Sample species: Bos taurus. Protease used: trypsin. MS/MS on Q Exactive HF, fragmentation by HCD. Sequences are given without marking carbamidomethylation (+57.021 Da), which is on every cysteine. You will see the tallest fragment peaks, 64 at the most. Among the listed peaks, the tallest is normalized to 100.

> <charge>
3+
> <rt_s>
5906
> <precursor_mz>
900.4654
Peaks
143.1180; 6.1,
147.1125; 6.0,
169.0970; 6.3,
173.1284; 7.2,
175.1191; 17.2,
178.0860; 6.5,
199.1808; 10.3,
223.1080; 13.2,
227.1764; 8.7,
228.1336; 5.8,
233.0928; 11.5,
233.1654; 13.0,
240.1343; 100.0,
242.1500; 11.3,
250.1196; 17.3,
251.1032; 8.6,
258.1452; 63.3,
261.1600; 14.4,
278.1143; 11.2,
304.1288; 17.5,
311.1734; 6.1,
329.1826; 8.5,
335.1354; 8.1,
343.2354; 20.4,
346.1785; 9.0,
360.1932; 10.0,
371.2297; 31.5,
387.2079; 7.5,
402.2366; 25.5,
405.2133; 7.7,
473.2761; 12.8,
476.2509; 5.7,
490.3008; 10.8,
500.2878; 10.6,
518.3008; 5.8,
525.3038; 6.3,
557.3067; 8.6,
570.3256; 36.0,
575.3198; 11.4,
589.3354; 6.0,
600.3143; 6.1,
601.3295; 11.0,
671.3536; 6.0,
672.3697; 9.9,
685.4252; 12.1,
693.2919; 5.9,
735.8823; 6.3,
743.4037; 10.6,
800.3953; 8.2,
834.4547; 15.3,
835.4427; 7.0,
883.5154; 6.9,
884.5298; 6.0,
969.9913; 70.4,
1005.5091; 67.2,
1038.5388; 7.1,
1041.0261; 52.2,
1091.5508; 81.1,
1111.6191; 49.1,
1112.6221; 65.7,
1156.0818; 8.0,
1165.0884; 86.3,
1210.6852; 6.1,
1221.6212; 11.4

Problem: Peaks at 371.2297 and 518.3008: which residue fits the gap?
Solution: They sit 147.0711 apart, and that matches phenylalanine (F) (residue mass 147.0684).

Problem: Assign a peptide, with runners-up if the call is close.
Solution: GSLLFTAAPLEEERFGFPAFSGISR
Confidence in the match: 99%
Other candidates: none found

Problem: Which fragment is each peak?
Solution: y1 175.1191, y8 834.4547, y10 1038.5388, y12++ 671.3536, y13++ 735.8823, y14++ 800.3953, y17++ 969.9913, y18++ 1005.5091, y19++ 1041.0261, y20++ 1091.5508, y21++ 1165.0884, y22++ 1221.6212, b3 258.1452, b4 371.2297, b5 518.3008, y7-H2O++ 360.1932, y21-H2O++ 1156.0818, b3-H2O 240.1343, b5-H2O 500.2878, b6-H2O 601.3295, b7-H2O 672.3697, b8-H2O 743.4037, a4 343.2354, a5 490.3008, internal-AP 169.0970, internal-LL-CO 199.1808, internal-LL 227.1764, internal-LF-CO 233.1654, internal-LF 261.1600, internal-FSGI 405.2133
Likely interfering peptide: GISAFLVPMPTPGLTLGK, charge 2, m/z 900.01; its peaks: y1 147.1125, b4 329.1826, b5 476.2509, b6 589.3354, y7 685.4252, y11 1111.6191, y12 1210.6852